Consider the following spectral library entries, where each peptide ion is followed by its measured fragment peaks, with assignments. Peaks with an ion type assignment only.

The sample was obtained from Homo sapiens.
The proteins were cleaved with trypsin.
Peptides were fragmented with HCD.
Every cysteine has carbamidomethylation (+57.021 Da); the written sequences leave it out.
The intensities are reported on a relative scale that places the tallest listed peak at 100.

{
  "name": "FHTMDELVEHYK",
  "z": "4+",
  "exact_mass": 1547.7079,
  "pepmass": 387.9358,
  "peak_list": [[110.072, 25, "Imm-H"], [120.081, 21, "Imm-F"], [129.103, 11, "y1-H2O+"], [130.087, 7, "y1-NH3+"], [136.077, 4, "Imm-Y"], [147.113, 10, "y1+"], [185.166, 27, "int LV-CO"], [201.124, 7, "int VE-CO"], [213.161, 10, "int LV"], [215.140, 9, "int EL-CO"], [217.083, 31, "int DE-CO"], [225.125, 2, "int EL-H2O"], [229.119, 5, "int VE"], [239.114, 12, "int HT"], [243.135, 2, "int EL"], [245.078, 38, "int DE"], [249.099, 17, "int EH-H2O"], [257.141, 9, "a2+"], [263.483, 2, "y6+++"], [267.109, 24, "int EH"], [273.135, 6, "int HY-CO"], [279.638, 7, "y4-H2O++"], [285.135, 100, "b2+"], [292.167, 4, "y2-H2O+"], [301.130, 16, "int HY"], [310.177, 34, "y2+"], [338.178, 26, "y5++"], [358.162, 9, "int DEL"], [366.178, 16, "int VEH"], [368.174, 18, "b3-H2O+"], [386.183, 99, "b3+"], [394.720, 23, "y6++"], [412.163, 4, "int EHY-H2O"], [429.226, 33, "y3-H2O+"], [430.175, 16, "int EHY"], [447.236, 36, "y3+"], [450.237, 26, "y7-H2O++"], [459.244, 2, "y7++"], [479.260, 6, "int LVEH"], [485.186, 4, "int HTMD"], [499.212, 6, "b4-H2O+"], [507.754, 1, "y8-H2O++"], [516.756, 7, "y8++"], [529.244, 5, "int VEHY"], [558.269, 23, "y4-H2O+"], [576.279, 74, "y4+"], [614.240, 8, "b5-H2O+"], [632.252, 12, "b5+"], [657.333, 2, "y5-H2O+"], [675.348, 56, "y5+"], [761.297, 5, "b6+"], [788.432, 31, "y6+"], [899.472, 4, "y7-H2O+"], [917.474, 11, "y7+"]]
}
Probability: 99%

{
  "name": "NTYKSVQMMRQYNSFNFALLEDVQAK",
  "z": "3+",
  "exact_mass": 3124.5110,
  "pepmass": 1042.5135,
  "peak_list": [[120.082, 25, "Imm-F"], [129.103, 44, "y1-H2O+"], [130.087, 11, "y1-NH3+"], [136.076, 49, "Imm-Y"], [147.113, 25, "y1+"], [188.103, 29, "a2+"], [198.088, 9, "b2-H2O+"], [200.140, 11, "y2-H2O+"], [216.099, 31, "b2+"], [218.151, 35, "y2+"], [328.199, 8, "y3-H2O+"], [329.181, 10, "y3-NH3+"], [346.210, 24, "y3+"], [361.151, 24, "b3-H2O+"], [379.161, 8, "b3+"], [445.278, 40, "y4+"], [560.307, 30, "y5+"], [594.289, 9, "b5+"], [689.344, 46, "y6+"], [693.359, 11, "b6+"], [802.440, 42, "y7+"], [915.514, 34, "y8+"], [986.555, 33, "y9+"], [1036.515, 20, "precursor-H2O+++"], [1036.838, 100, "precursor-NH3+++"], [1097.503, 10, "b18-NH3++"], [1106.008, 13, "b18++"], [1106.518, 25, "b18++ iso1"], [1133.612, 25, "y10+"], [1208.570, 12, "y20-NH3++"], [1217.105, 24, "y20++"], [1247.676, 11, "y11+"], [1266.632, 9, "y21++"], [1310.147, 61, "y22++"], [1341.141, 29, "b22++"], [1374.177, 28, "y23++"], [1394.732, 10, "y12+"], [1455.707, 14, "y24++"], [1456.210, 28, "y24++ iso1"]]
}
Probability: 99%

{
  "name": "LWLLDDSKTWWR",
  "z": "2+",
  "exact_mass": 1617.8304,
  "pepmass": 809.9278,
  "peak_list": [[159.092, 8, "Imm-W"], [175.120, 10, "y1+"], [199.181, 5, "int LL-CO"], [216.135, 1, "int SK"], [227.177, 3, "int LL"], [272.177, 44, "a2+"], [300.172, 100, "b2+"], [342.203, 2, "int LLD"], [361.199, 8, "y2+"], [413.256, 30, "b3+"], [457.231, 3, "int LLDD"], [489.743, 3, "y7++"], [526.338, 2, "b4+"], [528.280, 2, "b9-NH3++"], [547.277, 11, "y3+"], [603.802, 15, "y9++"], [641.364, 1, "b5+"], [648.327, 19, "y4+"], [651.336, 2, "y10-H2O++"], [660.343, 32, "y10++"], [744.870, 3, "y11-NH3++"], [753.384, 12, "y11++"], [753.883, 15, "y11++ iso1"], [776.426, 6, "y5+"], [800.916, 3, "precursor-H2O++"], [801.422, 4, "precursor-H2O++ iso1"], [846.422, 2, "y6-NH3+"], [863.455, 25, "y6+"], [960.477, 1, "y7-H2O+"], [961.472, 1, "y7-H2O+ iso1"], [978.484, 22, "y7+"], [1072.579, 2, "b9+"], [1075.492, 3, "y8-H2O+"], [1076.496, 4, "y8-H2O+ iso1"], [1189.573, 3, "y9-NH3+"], [1206.595, 54, "y9+"], [1301.657, 3, "y10-H2O+"], [1319.679, 45, "y10+"]]
}
Probability: 99%

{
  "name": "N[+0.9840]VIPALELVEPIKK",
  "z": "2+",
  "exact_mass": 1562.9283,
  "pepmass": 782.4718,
  "peak_list": [[129.102, 34, "y1-H2O+"], [130.086, 9, "y1-NH3+"], [141.102, 22, "int PA-CO"], [147.112, 15, "y1+"], [169.097, 39, "int PA"], [183.149, 3, "int IP-CO"], [185.128, 2, "int AL"], [187.107, 55, "a2+"], [201.123, 7, "int VE-CO"], [211.144, 6, "int IP"], [215.102, 100, "b2+"], [215.137, 5, "int LE-CO"], [225.123, 2, "int LE-H2O"], [229.117, 6, "int VE"], [243.133, 4, "int LE"], [275.207, 12, "y2+"], [282.181, 24, "int IPA"], [328.186, 16, "b3+"], [339.239, 10, "int PIK"], [411.223, 22, "int PALE"], [425.239, 3, "b4+"], [468.278, 2, "int EPIK"], [485.343, 34, "y4+"], [524.305, 11, "int PALEL"], [534.833, 6, "y9++"], [570.357, 2, "y10++"], [596.376, 8, "y5-H2O+"], [614.387, 9, "y5+"], [618.880, 70, "y11++"], [675.420, 8, "y12++"], [713.454, 18, "y6+"], [826.540, 24, "y7+"], [955.584, 21, "y8+"], [1068.667, 18, "y9+"], [1139.695, 13, "y10+"], [1236.754, 82, "y11+"]]
}
Probability: 99%

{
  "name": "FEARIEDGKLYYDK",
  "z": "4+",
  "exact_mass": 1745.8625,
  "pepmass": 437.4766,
  "peak_list": [[120.082, 100, "Imm-F"], [129.103, 41, "y1-H2O+"], [130.087, 15, "y1-NH3+"], [136.077, 18, "Imm-Y"], [147.114, 17, "y1+"], [186.125, 9, "int GK"], [204.103, 1, "y3-H2O++"], [228.146, 2, "int AR"], [244.130, 3, "y2-H2O+"], [245.114, 2, "y2-NH3+"], [249.124, 21, "a2+"], [262.142, 17, "y2+"], [277.122, 5, "b2+"], [277.154, 5, "y6+++"], [299.140, 5, "int YY-CO"], [299.209, 3, "int GKL"], [327.137, 2, "int YY"], [339.181, 1, "int EAR-H2O"], [357.188, 2, "int EAR"], [425.206, 16, "y3+"], [442.166, 3, "int YYD"], [443.738, 6, "y7++"], [470.276, 6, "int EARI"], [490.927, 1, "y12+++"], [533.940, 2, "y13+++"], [555.248, 1, "int LYYD"], [588.270, 21, "y4+"], [701.354, 20, "y5+"]]
}
Probability: 99%